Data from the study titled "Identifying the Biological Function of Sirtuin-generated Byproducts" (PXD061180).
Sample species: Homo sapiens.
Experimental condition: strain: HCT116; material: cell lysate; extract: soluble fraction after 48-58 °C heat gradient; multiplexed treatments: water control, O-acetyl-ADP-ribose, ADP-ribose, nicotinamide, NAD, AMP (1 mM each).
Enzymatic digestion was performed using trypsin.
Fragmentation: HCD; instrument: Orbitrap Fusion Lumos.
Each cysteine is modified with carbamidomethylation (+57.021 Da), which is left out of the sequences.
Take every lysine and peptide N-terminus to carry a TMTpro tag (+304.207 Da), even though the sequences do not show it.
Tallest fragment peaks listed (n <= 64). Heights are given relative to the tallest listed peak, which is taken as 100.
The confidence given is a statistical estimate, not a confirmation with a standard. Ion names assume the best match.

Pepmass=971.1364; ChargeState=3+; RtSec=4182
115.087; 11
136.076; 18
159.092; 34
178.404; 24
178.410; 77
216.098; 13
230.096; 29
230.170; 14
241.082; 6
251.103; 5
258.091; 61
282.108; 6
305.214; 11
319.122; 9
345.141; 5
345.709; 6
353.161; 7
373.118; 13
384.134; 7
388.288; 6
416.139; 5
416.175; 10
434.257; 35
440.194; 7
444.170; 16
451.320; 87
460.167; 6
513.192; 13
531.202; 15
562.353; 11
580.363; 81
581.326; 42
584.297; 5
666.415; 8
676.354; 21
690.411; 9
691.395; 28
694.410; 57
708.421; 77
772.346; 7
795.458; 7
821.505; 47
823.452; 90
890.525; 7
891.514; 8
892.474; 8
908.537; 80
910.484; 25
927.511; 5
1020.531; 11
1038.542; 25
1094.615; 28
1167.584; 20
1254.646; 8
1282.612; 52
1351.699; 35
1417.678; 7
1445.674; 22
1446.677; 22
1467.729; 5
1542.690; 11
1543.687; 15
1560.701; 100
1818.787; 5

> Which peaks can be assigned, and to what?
{"y1 +K": 451.320, "y2 +E": 580.363, "y3 +Q": 708.421, "y4 +L": 821.505, "y5 +S": 908.537, "y6 +W": 1094.615, "y7 +C": 1254.646, "y8 +P": 1351.699, "y8 2+": 676.354, "b1 +E": 434.257, "b2 +F": 581.326, "b3 +L": 694.410, "b4 +E": 823.452, "b5 +S": 910.484, "b6 +Q": 1038.542, "b7 +E": 1167.584, "b8 +D": 1282.612, "b9 +Y": 1445.674, "b10 +D": 1560.701, "y2-H2O": 562.353, "y3-H2O": 690.411, "y3-NH3": 691.395, "y3-H2O 2+": 345.709, "y5-H2O": 890.525, "y5-NH3": 891.514, "b5-H2O": 892.474, "b6-H2O": 1020.531, "b10-H2O": 1542.690, "b10-NH3": 1543.687, "a3": 666.415, "a4": 795.458, "a9": 1417.678, "int SQ": 216.098, "int PC-CO": 230.096, "int PC": 258.091, "int ESQ": 345.141, "int DPC": 373.118, "int PCW": 444.170, "int SQED": 460.167, "int PCWS": 531.202, "int PCWSLQ": 772.346, "immonium Y": 136.076, "immonium W": 159.092, "tag ion": 305.214, "b9 isotope": 1446.677}

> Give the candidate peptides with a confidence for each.
EFLESQEDYDPCWSLQEK
Est. probability: 0.99
Close rivals: none in contention

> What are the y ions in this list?
y1, y2, y3, y4, y5, y6, y7 and y8.

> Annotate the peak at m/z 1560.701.
The signal at m/z 1560.701 corresponds to b10, namely the first 10 residues (EFLESQEDYD), charge 1+.

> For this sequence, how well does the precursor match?
Calculation gives m/z 971.1366, hence an error of -0.2 ppm.

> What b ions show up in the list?
b1, b2, b3, b4, b5, b6, b7, b8, b9 and b10.